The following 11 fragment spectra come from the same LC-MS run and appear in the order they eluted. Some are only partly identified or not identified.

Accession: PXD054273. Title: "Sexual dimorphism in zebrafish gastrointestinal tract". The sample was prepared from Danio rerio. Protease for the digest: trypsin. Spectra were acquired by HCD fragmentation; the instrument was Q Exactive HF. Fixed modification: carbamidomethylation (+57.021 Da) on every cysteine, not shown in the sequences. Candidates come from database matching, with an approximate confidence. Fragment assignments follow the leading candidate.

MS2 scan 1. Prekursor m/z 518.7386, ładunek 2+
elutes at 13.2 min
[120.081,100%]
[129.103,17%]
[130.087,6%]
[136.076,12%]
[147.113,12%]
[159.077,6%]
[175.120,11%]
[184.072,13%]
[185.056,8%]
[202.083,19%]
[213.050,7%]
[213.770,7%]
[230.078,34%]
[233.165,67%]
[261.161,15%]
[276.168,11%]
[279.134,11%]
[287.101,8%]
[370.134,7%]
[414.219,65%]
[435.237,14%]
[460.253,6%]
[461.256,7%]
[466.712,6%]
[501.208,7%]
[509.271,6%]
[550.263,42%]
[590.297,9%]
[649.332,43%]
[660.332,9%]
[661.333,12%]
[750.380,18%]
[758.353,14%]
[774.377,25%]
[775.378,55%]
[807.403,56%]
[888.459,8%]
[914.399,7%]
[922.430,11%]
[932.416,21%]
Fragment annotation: y2 +PY = 279.134, y3 +R = 435.237, y4 +D = 550.263, y5 +V = 649.332, y6 +T = 750.380, y7 +G = 807.403, y8 +D = 922.430, b2 +ND = 230.078, b3 +G = 287.101, b7 = 758.353, b2-NH3 = 213.050, b4-H2O = 370.134, a2 = 202.083, imm Y = 136.076
Best candidate: NDGTVDRPY [high, 99%]
Mods: none
Intensity explained: 36%
Residues the ladder does not order: P8-Y9

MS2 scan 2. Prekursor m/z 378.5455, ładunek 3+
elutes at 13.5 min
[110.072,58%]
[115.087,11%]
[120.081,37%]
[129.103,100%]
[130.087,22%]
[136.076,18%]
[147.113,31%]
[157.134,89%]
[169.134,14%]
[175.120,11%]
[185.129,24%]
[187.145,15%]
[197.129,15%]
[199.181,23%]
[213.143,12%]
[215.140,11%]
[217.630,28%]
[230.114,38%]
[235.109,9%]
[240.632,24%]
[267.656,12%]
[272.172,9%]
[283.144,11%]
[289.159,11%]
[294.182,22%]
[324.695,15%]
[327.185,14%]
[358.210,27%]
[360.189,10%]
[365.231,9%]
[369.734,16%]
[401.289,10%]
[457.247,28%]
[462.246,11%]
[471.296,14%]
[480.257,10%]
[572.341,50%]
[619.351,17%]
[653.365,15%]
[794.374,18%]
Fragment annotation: y1 +K = 147.113, y2 +F = 294.182, y3 +Y = 457.247, y5 +PV = 653.365, y5^2+ = 327.185, b3 +HKV = 365.231, b4 +D = 480.257, b4^2+ = 240.632, b5^2+ +P = 289.159, y1-H2O = 129.103, y1-NH3 = 130.087, b4-H2O = 462.246, internal PVY = 360.189, imm H = 110.072, imm F = 120.081, imm Y = 136.076
Best candidate: HKVDPVYFK as its M+1 isotope [high, 99%]
Mods: none
Intensity explained: 46%
Residues the ladder does not order: H1-V3

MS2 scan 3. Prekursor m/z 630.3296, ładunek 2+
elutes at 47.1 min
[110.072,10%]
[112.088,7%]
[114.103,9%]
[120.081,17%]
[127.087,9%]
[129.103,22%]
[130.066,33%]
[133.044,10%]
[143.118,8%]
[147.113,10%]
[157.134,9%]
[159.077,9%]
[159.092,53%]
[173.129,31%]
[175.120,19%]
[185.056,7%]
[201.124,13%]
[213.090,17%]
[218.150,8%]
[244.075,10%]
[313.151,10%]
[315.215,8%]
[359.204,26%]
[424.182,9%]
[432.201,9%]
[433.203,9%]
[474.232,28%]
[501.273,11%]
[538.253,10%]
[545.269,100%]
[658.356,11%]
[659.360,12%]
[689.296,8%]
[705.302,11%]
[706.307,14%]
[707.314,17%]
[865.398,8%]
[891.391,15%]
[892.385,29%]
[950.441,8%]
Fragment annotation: y1 +K = 147.113, y2 +A = 218.150, y1-H2O = 129.103, y2-NH3 = 201.124
Best candidate: DDSGNDIIVLAK [low, 60%]

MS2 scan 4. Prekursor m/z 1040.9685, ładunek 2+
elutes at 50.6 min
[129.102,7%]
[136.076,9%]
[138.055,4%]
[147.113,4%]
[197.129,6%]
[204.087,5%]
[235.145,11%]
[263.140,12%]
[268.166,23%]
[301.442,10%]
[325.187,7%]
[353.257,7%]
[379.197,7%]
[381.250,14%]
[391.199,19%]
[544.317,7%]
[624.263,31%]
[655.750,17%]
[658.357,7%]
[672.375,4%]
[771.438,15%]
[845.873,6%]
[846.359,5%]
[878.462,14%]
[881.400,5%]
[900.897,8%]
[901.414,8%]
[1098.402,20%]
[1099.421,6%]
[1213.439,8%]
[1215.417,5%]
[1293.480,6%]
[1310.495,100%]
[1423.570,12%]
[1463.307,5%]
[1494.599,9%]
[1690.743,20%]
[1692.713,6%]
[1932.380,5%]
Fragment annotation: y5 = 624.263, y10 = 1098.402, y11 +N(+0.98) = 1213.439, y12 +P = 1310.495, y12^2+ = 655.750, y13 +L = 1423.570, y14 +A = 1494.599, y16 +PV = 1690.743, y16^2+ = 845.873, b2 +YV = 263.140, b3 +Q = 391.199, b6 +PVA = 658.357, b7 +L = 771.438, y12-NH3 = 1293.480, y17-H2O^2+ = 900.897, a2 = 235.145, internal PV = 197.129, internal PVA = 268.166, internal VQP = 325.187, internal PVAL = 381.250, imm Y = 136.076
Best candidate: YVQPVALPN(+0.98)GCAADGTMCR [fairly high, 90%]
Mods: deamidation on N9
Intensity explained: 76%
Residues the ladder does not order: Y1-V2, P4-V5, G10-D14, G15-R19

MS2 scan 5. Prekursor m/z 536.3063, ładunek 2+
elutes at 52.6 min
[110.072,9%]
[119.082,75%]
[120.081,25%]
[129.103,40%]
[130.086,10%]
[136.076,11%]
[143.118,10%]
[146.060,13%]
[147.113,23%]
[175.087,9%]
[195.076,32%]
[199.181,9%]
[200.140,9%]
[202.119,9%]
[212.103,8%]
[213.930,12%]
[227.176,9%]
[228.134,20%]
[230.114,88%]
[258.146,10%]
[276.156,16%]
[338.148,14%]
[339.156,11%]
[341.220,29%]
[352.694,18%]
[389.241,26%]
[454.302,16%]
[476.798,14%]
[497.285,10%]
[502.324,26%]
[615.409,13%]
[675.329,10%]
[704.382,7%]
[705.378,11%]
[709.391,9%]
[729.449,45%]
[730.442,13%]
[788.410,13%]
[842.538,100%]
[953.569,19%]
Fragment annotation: y1 +K = 147.113, y6 = 675.329, y7 +I = 788.410, y1-H2O = 129.103, y1-NH3 = 130.086, a2 = 143.118
Best candidate: GLIIALDDNK [medium, 75%]; alternatively QLVLENVEK [very low, 5%]
Another sequence also explains some of the peaks.

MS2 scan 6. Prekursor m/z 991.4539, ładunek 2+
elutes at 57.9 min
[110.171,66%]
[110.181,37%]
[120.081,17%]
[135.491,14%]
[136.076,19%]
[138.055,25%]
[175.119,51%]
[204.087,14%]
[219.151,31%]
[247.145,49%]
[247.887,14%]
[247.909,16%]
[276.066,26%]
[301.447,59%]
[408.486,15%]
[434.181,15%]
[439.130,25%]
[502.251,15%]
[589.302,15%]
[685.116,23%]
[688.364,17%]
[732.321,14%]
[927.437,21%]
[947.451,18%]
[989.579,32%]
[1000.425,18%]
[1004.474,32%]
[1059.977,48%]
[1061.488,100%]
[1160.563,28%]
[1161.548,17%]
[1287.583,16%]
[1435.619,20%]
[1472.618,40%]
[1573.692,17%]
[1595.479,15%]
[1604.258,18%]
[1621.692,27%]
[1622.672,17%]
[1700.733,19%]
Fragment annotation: y1 +R = 175.119, y5 = 589.302, y6 +V = 688.364, y9 +GSD = 947.451, y10 +G = 1004.474, y11 +G = 1061.488, y12 +V = 1160.563, y14 +DC = 1435.619, y16 +GE = 1621.692, b2 +VF = 247.145, a2 = 219.151, imm F = 120.081
Best candidate: VFIGEDCVGGGSDVEGLDR as its M+1 isotope [high, 99%]
Mods: only the fixed ones
Intensity explained: 38%
Residues the ladder does not order: V1-F2, G4-E5, D6-C7, G11-D13, E15-D18

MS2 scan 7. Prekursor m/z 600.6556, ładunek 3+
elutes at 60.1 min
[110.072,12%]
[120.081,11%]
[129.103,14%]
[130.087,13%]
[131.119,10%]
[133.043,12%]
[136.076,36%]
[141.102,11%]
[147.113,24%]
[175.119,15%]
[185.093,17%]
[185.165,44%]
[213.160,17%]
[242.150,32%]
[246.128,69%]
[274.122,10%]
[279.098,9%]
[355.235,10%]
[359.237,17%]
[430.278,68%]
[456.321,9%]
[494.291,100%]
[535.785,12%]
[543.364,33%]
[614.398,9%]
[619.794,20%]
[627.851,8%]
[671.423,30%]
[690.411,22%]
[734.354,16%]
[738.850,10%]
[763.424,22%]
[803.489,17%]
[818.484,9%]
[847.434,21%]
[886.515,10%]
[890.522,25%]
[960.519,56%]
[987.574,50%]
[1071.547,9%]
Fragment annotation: y1 +K = 147.113, y4 +PLV = 456.321, y7 +YQA = 818.484, y11^2+ = 627.851, y14^2+ +GTL = 763.424, b2 +CL = 274.122, y1-H2O = 129.103, y1-NH3 = 130.087, a1 = 133.043, a2 = 246.128, imm H = 110.072, imm Y = 136.076
Best candidate: CLGTLGLEHYQAPLVK as its M+1 isotope [fairly high, 85%]
Mods: only the fixed ones
Intensity explained: 25%
Residues the ladder does not order: C1-L2, G3-L5, G6-H9, Y10-A12, P13-V15

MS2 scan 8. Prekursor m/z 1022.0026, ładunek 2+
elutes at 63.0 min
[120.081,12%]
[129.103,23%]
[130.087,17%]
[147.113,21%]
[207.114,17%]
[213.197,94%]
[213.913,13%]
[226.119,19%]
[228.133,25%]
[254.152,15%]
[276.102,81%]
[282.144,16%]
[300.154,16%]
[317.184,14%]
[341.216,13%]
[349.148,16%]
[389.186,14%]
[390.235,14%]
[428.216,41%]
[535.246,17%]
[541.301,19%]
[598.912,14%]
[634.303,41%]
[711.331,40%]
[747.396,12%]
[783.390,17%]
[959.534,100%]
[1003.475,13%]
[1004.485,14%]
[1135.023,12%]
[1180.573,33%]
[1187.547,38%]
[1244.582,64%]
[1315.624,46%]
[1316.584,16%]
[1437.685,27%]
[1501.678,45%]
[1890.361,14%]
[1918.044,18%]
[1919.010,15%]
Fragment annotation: y1 +K = 147.113, y7 = 783.390, y9 +GY = 1003.475, y11 +PS = 1187.547, y12 +G = 1244.582, y13 +A = 1315.624, y14 +W = 1501.678, b3 +EAV = 300.154, b4 +Q = 428.216, b5 +I = 541.301, y1-H2O = 129.103, y1-NH3 = 130.087, b3-H2O = 282.144, internal AGP = 226.119, internal VQI = 341.216, y9 isotope = 1004.485
Best candidate: EAVQIWAGPSGYSTM(+15.99)TSLK as its M+1 isotope [high, 99%]
Mods: oxidation on M15
Intensity explained: 38%
Residues the ladder does not order: E1-V3, P9-S10, G11-Y12, S13-L18

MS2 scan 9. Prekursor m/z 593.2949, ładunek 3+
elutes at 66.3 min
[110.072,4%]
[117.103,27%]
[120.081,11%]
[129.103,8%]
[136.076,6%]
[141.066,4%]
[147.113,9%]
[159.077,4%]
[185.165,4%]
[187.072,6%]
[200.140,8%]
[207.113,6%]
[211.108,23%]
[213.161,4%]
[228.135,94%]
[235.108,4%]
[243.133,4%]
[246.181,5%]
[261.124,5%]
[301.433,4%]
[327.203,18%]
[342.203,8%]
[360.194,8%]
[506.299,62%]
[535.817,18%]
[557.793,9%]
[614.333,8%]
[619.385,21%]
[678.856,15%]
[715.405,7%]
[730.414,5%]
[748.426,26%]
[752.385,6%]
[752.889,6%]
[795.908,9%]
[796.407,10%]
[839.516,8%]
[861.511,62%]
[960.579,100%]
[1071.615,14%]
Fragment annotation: y9^2+ = 557.793, y10^2+ +L = 614.333, y11^2+ +E = 678.856, y12^2+ +F = 752.385, y13^2+ +S = 795.908, b2 +AD = 187.072, a2 = 159.077, imm F = 120.081, y12^2+ isotope = 752.889, y13^2+ isotope = 796.407
Best candidate: ADSFELWERPLSGNR as its M+1 isotope [fairly high, 90%]
Mods: none
Intensity explained: 13%
Residues the ladder does not order: A1-D2, W7-R15

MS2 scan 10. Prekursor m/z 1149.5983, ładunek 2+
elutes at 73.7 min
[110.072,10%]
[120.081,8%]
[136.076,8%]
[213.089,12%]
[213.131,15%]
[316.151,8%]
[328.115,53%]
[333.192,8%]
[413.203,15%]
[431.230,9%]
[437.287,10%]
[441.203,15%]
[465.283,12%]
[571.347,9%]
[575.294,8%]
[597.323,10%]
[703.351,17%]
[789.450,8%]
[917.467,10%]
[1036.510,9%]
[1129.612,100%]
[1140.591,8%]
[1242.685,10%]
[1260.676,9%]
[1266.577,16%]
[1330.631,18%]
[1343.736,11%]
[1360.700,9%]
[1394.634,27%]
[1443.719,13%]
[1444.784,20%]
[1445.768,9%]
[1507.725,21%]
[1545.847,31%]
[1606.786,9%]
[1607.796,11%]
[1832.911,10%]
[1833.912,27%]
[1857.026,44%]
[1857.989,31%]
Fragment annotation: y2 +WK = 333.192, y4 +NQ = 575.294, y6 +GA = 703.351, y11 = 1266.577, y13 +GA = 1394.634, y14 +L = 1507.725, y15 +V = 1606.786, b7 = 789.450, y13-CH4SO = 1330.631, y14-CH4SO = 1443.719, b4-H2O = 431.230, imm F = 120.081, y15 isotope = 1607.796
Best candidate: LFSTLQVLGASEM(+15.99)SLGANQWK as its M+2 isotope [fairly high, 90%]
Mods: oxidation on M13
Intensity explained: 25%
Residues the ladder does not order: L1-Q6, G9-A10, S11-L15, G16-A17, N18-Q19, W20-K21

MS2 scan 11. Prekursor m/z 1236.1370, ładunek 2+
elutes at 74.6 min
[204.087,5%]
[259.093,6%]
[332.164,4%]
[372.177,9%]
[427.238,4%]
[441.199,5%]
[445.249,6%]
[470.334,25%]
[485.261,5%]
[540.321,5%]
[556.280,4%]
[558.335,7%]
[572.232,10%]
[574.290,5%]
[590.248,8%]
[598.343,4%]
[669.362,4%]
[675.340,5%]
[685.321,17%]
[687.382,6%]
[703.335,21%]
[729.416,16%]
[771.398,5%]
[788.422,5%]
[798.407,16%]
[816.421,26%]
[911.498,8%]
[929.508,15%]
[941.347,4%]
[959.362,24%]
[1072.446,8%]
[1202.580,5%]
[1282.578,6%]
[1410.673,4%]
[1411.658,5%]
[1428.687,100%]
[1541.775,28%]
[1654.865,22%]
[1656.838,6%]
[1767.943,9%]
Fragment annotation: y4 = 470.334, y7 +GSD = 729.416, y13 = 1428.687, y14 +L = 1541.775, y14^2+ = 771.398, y15 +L = 1654.865, y16 +I = 1767.943, b2 +EE = 259.093, b3 +L = 372.177, b5 +SM = 590.248, b6 +L = 703.335, b7 +I = 816.421, b8 +L = 929.508, y13-H2O = 1410.673, y13-NH3 = 1411.658, b4-H2O = 441.199, b6-H2O = 685.321, b7-H2O = 798.407, b8-H2O = 911.498, a6 = 675.340, a7 = 788.422, internal LSM = 332.164, internal LSML = 445.249
Best candidate: EELSMLILLPEETQDGSDPLLK as its M+1 isotope [fairly high, 90%]
Mods: none
Intensity explained: 77%
Residues the ladder does not order: S4-M5, P10-D15, G16-D18, P19-K22